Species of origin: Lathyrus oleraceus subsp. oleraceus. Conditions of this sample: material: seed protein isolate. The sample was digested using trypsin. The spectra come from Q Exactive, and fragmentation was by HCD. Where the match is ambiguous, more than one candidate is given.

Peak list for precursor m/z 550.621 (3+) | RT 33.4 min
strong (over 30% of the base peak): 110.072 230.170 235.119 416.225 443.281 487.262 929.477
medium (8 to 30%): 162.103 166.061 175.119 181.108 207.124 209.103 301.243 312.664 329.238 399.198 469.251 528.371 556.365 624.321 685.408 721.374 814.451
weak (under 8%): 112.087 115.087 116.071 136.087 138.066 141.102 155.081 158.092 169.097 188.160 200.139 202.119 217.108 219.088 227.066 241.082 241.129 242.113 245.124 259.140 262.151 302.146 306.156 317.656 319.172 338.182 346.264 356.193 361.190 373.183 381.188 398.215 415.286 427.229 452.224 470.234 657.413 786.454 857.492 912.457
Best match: [+229.1629]-VNLEEDPHAPGSR (confidence 99%)
PTMs: a TMT 6/10/11-plex tag on the N-terminus
Molecular formula: C67[13C]4H113N20[15N]O24
Theoretical neutral mass: 1648.8372 Da
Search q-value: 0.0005
Protein's organism: Pisum sativum
Precursor neutral mass: 1648.841 Da
Stretches of unproven order: none
Peak labels:
imm. H	110.072
imm. R-17	112.087
internal AP-28	141.102
internal PG	155.081
y1-17	158.092
internal AP	169.097
y1	175.119
internal HA-28	181.108
internal PH-28	207.124
internal HA	209.103
whole tag	230.170
internal PH	235.119
internal PGS	242.113
y2-17	245.124
y2	262.151
a1	301.243
y3-17	302.146
internal PHA	306.156
y6^2	312.664
y3	319.172
b1	329.238
y7^2	361.190
y4-18	398.215
y4-17	399.198
a2	415.286
y4	416.225
b2	443.281
y5-18	469.251
y5-17	470.234
y5	487.262
a3	528.371
b3	556.365
y6	624.321
a4	657.413
b4	685.408
y7	721.374
a5	786.454
b5	814.451
b6-17	912.457
b6	929.477